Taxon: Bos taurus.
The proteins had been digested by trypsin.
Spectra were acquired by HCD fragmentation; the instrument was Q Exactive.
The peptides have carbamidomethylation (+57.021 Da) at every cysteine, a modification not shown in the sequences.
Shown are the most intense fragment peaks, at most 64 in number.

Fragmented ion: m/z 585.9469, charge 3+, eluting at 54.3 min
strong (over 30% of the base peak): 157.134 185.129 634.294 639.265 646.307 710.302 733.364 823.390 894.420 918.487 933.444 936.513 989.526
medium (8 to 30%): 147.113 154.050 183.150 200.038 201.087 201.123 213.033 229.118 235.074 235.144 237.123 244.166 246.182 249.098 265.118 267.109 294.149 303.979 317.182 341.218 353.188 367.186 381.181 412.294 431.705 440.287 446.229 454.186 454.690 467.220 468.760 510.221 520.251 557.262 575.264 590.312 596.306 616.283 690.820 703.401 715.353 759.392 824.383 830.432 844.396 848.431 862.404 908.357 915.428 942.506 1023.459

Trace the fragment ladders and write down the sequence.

The precursor ion at m/z 585.9469 carries charge 3+, so its neutral mass is 1754.819 Da.

y series read C-terminus first; origin at water plus a proton (19.018):
y1 147.113: +128.095 = K
y2 294.149: +147.036 = M(+15.99)
y3 381.181: +87.032 = S
y4 510.221: +129.040 = E
y5 639.265: +129.044 = E
y6 710.302: +71.037 = A
y7 823.390: +113.088 = L/I
y8 894.420: +71.030 = A
y9 1023.459: +129.039 = E
Delta (MH+ - last y): 732.37 = a gap that this step does not resolve

Start at 1.007 (a proton) and follow the b series from the N-terminus:
b2 267.109: +266.102 = a gap that fits E + H (order open)
b? 520.251: +253.142 = a gap that fits P + R (order open)
b? 634.294: +114.043 = N
b? 733.364: +99.070 = V
b? 862.404: +129.040 = E
b? 933.444: +71.040 = A

That gives [266.102][253.142]NVEALAEESM[Oxidation]K; these steps do not settle the rest. I and L are not distinguished.

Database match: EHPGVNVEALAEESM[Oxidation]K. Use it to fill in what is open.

EH accounts for the 266.102 gap (calc. 266.102).
PGV accounts for the 253.142 gap (calc. 253.143).
Total: 1754.815 Da calculated, 1754.819 Da from the precursor.

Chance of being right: 0.99
Fragment matches:
147.11: y1
157.13: internal AL-CO
185.13: internal AL
201.09: internal EA
201.12: internal VE-CO
229.12: internal VE
235.07: internal SM[Oxidation]
249.10: b2-H2O
267.11: b2
294.15: y2
317.18: y3-CH4SO
367.19: b7++
381.18: y3
431.71: b8++
467.22: b9++
510.22: y4
520.25: b5
575.26: y5-CH4SO
596.31: internal PGVNVE
616.28: b6-H2O
634.29: b6
639.27: y5
646.31: y6-CH4SO
710.30: y6
715.35: b7-H2O
733.36: b7
759.39: y7-CH4SO
823.39: y7
844.40: b8-H2O
862.40: b8
894.42: y8
915.43: b9-H2O
933.44: b9
1023.46: y9